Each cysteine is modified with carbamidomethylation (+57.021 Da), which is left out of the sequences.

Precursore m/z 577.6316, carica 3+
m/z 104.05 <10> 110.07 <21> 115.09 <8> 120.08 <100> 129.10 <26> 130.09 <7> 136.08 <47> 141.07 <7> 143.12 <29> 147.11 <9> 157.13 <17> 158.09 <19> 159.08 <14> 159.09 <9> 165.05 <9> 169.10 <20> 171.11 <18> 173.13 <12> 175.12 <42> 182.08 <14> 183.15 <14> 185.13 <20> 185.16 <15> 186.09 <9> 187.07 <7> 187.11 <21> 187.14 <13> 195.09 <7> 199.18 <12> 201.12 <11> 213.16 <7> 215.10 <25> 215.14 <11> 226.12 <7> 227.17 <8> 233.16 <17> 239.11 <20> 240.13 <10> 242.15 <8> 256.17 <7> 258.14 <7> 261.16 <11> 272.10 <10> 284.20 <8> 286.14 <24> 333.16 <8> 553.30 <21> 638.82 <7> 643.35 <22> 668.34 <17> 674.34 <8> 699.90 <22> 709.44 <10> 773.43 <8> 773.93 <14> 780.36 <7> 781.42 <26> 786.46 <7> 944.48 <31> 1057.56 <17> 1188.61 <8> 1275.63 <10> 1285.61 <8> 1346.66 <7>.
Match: VDAVASMLYLDYSRK
Chance of being right: 99%
Molecular formula: C77H123N19O24S | Theoretical neutral mass: 1729.8709 Da | Bond coverage: 11 of 14 | Order not shown by the fragments: V1-D2, Y12-R14
Interpreted peaks:
  136.08 immonium Y
  944.48 y7
  129.10 y1-H2O
  781.42 y6
  215.10 b2
  286.14 b3
  553.30 y4
  187.11 a2
  668.34 y5
  1057.56 y8
  1275.63 y10
  104.05 immonium M
  147.11 y1
  1188.61 y9
  242.15 internal AVA
  130.09 y1-NH3
  258.14 a3
  1346.66 y11

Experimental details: Recorded for this sample: organism: Homo sapiens; material: ancient dental calculus; protein fraction: insoluble (GuHCl). Protease: trypsin.